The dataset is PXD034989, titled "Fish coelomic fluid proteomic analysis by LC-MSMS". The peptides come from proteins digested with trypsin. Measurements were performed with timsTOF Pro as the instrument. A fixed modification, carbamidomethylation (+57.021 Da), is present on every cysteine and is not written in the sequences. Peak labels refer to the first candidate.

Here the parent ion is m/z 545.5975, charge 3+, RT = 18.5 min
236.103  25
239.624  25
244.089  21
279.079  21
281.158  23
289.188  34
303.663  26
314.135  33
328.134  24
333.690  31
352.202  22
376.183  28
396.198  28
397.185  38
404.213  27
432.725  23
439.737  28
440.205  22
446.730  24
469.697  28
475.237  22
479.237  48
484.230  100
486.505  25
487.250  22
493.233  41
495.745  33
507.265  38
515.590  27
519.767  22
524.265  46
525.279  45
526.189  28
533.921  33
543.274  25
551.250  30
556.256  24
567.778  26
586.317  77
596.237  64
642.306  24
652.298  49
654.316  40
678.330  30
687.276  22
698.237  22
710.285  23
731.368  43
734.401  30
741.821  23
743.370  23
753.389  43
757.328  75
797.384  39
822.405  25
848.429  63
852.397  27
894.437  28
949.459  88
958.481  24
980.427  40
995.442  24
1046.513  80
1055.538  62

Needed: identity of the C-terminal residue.
Lysine (K)

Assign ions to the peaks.
289.19: y3 +AAK, 404.21: y4 +D, 551.25: y5 +M(ox), 797.38: y7 +FV, 397.19: b4, 525.28: b5 +K, 376.18: b7++ +PE, 493.23: b9++ +SF, 487.25: y5-CH4SO, 586.32: y6-CH4SO, 949.46: y9-CH4SO, 995.44: y9-H2O, 1046.51: y10-CH4SO, 507.27: b5-H2O, 484.23: b9-H2O++, 524.27: prec-CH4SO+++

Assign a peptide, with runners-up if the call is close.
#1 HGTTKPESFVM(ox)DAAK	confident